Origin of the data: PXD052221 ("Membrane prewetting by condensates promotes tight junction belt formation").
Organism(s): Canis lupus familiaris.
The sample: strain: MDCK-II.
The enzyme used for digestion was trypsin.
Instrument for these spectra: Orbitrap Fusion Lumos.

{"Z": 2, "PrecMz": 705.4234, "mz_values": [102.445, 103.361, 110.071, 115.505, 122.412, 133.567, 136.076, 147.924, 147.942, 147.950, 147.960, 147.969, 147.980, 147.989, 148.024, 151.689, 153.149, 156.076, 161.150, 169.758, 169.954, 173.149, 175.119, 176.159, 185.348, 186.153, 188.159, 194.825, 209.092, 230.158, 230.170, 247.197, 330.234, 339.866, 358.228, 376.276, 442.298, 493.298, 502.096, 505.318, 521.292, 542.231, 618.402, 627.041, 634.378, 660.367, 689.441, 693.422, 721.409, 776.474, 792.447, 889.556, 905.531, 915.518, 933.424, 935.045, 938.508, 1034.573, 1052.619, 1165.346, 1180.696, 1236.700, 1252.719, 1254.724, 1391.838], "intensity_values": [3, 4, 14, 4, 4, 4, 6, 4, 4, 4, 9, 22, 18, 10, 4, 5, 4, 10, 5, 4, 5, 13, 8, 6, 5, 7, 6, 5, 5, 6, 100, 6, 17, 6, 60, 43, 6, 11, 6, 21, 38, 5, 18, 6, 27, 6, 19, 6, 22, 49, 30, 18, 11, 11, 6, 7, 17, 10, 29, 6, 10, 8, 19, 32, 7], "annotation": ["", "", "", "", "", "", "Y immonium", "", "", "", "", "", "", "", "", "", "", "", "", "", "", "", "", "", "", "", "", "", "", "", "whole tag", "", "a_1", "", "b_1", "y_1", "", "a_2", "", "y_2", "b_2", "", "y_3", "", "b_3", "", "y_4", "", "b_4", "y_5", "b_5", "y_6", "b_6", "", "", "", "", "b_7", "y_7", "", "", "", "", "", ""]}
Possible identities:
1) (tmt)-QYISAIEK(tmt)	secure
Mass error: -0.6 ppm | Share of listed intensity explained: 59% | Cleavages seen: 7 of 7 | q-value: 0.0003 | Precursor neutral mass: 1408.832 Da | Residues whose order the peaks leave open: none